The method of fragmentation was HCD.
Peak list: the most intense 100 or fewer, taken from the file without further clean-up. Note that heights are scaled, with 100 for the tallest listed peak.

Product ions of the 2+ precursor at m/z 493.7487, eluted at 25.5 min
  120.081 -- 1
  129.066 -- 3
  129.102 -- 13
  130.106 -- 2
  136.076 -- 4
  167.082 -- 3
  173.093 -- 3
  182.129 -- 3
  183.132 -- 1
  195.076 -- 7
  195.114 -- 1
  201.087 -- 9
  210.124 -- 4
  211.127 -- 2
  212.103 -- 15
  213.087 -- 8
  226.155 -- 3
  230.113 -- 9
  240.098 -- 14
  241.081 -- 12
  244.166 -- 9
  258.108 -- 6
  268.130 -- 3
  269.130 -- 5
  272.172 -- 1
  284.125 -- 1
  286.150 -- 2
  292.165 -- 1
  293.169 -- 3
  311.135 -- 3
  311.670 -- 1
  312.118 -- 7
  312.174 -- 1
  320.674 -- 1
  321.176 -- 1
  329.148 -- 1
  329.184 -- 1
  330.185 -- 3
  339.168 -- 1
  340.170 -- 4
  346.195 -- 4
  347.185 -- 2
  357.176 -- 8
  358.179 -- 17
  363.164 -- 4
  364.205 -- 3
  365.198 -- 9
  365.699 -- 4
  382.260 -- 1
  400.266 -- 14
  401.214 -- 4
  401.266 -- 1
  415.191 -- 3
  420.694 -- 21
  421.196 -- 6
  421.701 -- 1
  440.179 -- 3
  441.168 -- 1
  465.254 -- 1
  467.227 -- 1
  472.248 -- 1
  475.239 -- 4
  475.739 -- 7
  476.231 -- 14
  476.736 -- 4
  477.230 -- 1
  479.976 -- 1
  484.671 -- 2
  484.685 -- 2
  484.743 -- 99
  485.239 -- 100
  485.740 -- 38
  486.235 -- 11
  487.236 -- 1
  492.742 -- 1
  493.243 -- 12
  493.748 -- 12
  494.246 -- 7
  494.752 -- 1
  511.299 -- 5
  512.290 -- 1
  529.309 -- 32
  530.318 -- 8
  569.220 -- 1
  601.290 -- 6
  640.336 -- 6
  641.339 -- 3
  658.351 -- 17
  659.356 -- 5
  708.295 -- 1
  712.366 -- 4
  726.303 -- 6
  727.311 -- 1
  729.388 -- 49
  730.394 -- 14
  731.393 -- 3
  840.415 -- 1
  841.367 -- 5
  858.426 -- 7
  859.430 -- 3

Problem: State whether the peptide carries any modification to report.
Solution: No modifications to list.

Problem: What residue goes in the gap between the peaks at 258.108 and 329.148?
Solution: The spacing of 71.040 matches alanine (A), whose residue mass is 71.037.

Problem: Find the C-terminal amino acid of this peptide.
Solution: Residue: lysine (K).

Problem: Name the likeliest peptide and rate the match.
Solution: QEAEERPK (prob. 0.99)

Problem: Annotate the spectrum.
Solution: 244.166 is y(2) | 400.266 is y(3) | 529.309 is y(4) | 658.351 is y(5) | 729.388 is y(6) | 365.198 is y(6)(2+) | 858.426 is y(7) | 258.108 is b(2) | 329.148 is b(3) | 420.694 is b(7)(2+) | 129.102 is y(1)-18 | 226.155 is y(2)-18 | 511.299 is y(4)-18 | 640.336 is y(5)-18 | 320.674 is y(5)-18(2+) | 712.366 is y(6)-17 | 840.415 is y(7)-18 | 240.098 is b(2)-18 | 241.081 is b(2)-17 | 311.135 is b(3)-18 | 312.118 is b(3)-17 | 440.179 is b(4)-18 | 569.220 is b(5)-18 | 726.303 is b(6)-17 | 363.164 is b(6)-18(2+) | 230.113 is a(2) | 484.743 is prec-18(2+) | 485.239 is prec-17(2+) | 493.748 is prec(2+) | 173.093 is internal EA-28 | 201.087 is internal EA | 286.150 is internal ER | 415.191 is internal EER | 130.106 is y(1)-18 isotope | 365.699 is y(6)(2+) isotope | 401.266 is y(3) isotope | 421.196 is b(7)(2+) isotope | 421.701 is b(7)(2+) 2nd isotope | 485.740 is prec-17(2+) isotope | 494.246 is prec(2+) isotope | 494.752 is prec(2+) 2nd isotope | 641.339 is y(5)-18 isotope | 659.356 is y(5) isotope | 727.311 is b(6)-17 isotope | 730.394 is y(6) isotope | 731.393 is y(6) 2nd isotope | 859.430 is y(7) isotope

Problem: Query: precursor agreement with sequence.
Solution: Since the calculated m/z is 493.7487, the error works out to 0.0 ppm.

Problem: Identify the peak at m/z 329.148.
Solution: m/z 329.148 corresponds to b(3), i.e. the first 3 residues (QEA), charge 1+.

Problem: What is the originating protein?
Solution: Heat shock protein 105 kDa (HSPH1, Q92598), residues 707 to 714.